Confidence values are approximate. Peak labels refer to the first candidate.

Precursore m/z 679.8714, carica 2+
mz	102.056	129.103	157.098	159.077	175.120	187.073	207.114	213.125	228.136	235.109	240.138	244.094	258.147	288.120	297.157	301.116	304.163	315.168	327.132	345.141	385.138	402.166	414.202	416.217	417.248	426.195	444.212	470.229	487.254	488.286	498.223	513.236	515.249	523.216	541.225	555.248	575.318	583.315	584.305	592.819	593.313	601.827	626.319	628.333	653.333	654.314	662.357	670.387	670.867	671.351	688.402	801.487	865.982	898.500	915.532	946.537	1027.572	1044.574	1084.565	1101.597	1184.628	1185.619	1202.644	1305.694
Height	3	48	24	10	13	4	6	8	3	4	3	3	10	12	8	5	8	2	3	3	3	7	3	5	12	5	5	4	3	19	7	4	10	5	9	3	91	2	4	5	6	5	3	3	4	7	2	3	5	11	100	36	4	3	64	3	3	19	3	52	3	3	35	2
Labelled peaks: 175.120 -> y1; 304.163 -> y2; 417.248 -> y3; 488.286 -> y4; 575.318 -> y5; 688.402 -> y6; 801.487 -> y7; 915.532 -> y8; 1044.574 -> y9; 1101.597 -> y10; 1202.644 -> y11; 601.827 -> y11^2; 157.098 -> b2; 258.147 -> b3; 315.168 -> b4; 444.212 -> b5; 1184.628 -> b12; 670.387 -> y6-18; 898.500 -> y8-17; 1084.565 -> y10-17; 1185.619 -> y11-17; 592.819 -> y11-18^2; 593.313 -> y11-17^2; 240.138 -> b3-18; 297.157 -> b4-18; 541.225 -> b6-17; 653.333 -> b7-18; 654.314 -> b7-17; 129.103 -> a2; 416.217 -> a5; 670.867 -> precursor-18^2; 671.351 -> precursor-17^2; 159.077 -> int. TG; 187.073 -> int. GE; 228.136 -> int. NL; 244.094 -> int. EN; 288.120 -> int. TGE; 301.116 -> int. GEN; 402.166 -> int. TGEN; 414.202 -> int. GENL; 102.056 -> imm(E)
Best hit: GVTGENLLSALER
Est. probability: 99%
Theoretical neutral mass: 1357.7201 Da
Explained intensity: 88%
Backbone bonds with an ion: 11 of 12
Protein match: Small ribosomal subunit protein uS4 (rpsD, A0A4P6HSP9)
Measured neutral mass: 1357.728 Da

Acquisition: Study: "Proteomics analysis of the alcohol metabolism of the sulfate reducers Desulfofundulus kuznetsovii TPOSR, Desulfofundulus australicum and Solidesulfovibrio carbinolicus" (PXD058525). The sample: material: cells; genotype: wild type; treatment: electron donor: methanol; dose: 20 mM; medium: sulfate basal medium with cobalt and vitamin B12; time: mid-exponential phase. The protein sample was treated with trypsin for digestion. Fragmentation was carried out by HCD, with Orbitrap Exploris 480 as the instrument.